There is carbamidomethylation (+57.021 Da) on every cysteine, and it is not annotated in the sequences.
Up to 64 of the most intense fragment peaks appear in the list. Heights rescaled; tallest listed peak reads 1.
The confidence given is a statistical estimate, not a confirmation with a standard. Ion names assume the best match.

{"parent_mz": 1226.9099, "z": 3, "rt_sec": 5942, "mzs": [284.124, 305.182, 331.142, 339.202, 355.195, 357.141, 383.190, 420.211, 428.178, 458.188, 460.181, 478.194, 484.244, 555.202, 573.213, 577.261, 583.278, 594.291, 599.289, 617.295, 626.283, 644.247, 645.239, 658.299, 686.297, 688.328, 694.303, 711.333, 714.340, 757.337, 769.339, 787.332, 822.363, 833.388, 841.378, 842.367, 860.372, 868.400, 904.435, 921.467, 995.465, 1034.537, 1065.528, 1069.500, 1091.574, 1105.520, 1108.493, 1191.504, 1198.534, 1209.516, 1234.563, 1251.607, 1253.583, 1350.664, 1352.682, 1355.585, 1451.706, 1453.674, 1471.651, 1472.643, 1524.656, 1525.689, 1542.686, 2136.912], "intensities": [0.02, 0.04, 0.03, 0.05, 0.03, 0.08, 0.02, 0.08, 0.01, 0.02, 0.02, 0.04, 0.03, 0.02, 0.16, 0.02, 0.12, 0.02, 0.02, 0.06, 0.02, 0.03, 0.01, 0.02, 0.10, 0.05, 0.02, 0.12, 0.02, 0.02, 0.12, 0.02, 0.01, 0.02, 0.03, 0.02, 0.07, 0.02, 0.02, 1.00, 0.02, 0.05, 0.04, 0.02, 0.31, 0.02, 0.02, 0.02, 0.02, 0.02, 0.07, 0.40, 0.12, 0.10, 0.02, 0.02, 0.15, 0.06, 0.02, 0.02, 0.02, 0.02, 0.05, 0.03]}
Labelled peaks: 305.182 y3 +ASK, 420.211 y4 +D, 583.278 y5 +Y, 711.333 y6 +Q, 921.467 y8 +PI, 1034.537 y9 +L, 1091.574 y10 +G, 1251.607 y11 +C, 1350.664 y12 +V, 1451.706 y13 +T, 478.194 b5, 860.372 b9, 1108.493 b11 +TF, 1471.651 b14 +TYV, 1542.686 b15 +A, 694.303 y6-NH3, 904.435 y8-NH3, 1234.563 y11-NH3, 617.295 y11-H2O^2, 460.181 b5-H2O, 842.367 b9-H2O, 1453.674 b14-H2O, 284.124 internal PEG, 331.142 internal CGL, 339.202 internal PIQ, 355.195 internal VAPS, 357.141 internal PSGD, 383.190 internal PEGV, 458.188 internal PSGDT, 484.244 internal PEGVT, 573.213 internal PSGDTD, 688.328 internal PIQYDA, 1472.643 b14 isotope
Interpretation: AGDSFPEGVTFTYVAPSGDTDLTVCGLPIQYDASK
Certainty: high, 90%
Modifications: only the fixed ones; Precursor error: -0.1 ppm; Intensity explained: 78%; Taxon: Sordaria macrospora; Measured neutral mass: 3677.708 Da; Order not fixed by the main ion series: A1-F5, P6-V9, T10-F11, T12-V14, P16-L22, P28-I29, A33-K35

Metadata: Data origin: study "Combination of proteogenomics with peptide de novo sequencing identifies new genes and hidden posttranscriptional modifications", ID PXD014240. In terms of species, the sample is from Sordaria macrospora. Protein digestion was performed with trypsin.